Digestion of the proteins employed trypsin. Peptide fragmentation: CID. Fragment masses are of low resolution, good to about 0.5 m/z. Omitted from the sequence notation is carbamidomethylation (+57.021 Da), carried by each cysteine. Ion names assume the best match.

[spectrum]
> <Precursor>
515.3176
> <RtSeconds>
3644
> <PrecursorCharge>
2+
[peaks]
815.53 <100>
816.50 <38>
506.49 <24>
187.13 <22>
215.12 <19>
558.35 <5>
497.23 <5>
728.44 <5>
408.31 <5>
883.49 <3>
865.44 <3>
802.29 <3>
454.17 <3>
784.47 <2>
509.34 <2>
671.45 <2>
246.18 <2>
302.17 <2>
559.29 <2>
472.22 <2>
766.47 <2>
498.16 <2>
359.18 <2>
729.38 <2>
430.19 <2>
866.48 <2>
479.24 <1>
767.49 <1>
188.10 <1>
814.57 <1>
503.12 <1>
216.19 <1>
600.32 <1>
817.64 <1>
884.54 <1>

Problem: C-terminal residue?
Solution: The residue is lysine (K).

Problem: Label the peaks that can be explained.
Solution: y2 +VK 246.18, y5 +QAL 558.35, y7 +GI 728.44, y8 +S 815.53, y8++ 408.31, b2 +TI 215.12, b3 +S 302.17, b5 +GI 472.22, b6 +Q 600.32, b8 +AL 784.47, b9 +V 883.49, b5-H2O 454.17, b8-H2O 766.47, b9-H2O 865.44, a2 187.13, precursor-H2O++ 506.49, y5 isotope 559.29, y7 isotope 729.38, y8 isotope 816.50, b9 isotope 884.54

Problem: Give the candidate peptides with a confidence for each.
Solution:
1. TISGIQALVK (0.99)

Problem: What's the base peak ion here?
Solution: m/z 815.53 = y8; the last 8 residues (SGIQALVK), charge 1+.

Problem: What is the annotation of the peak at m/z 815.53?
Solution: What appears at m/z 815.53 is y8, namely the last 8 residues (SGIQALVK), charge 1+.

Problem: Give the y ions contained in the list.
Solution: y2, y5, y7 and y8.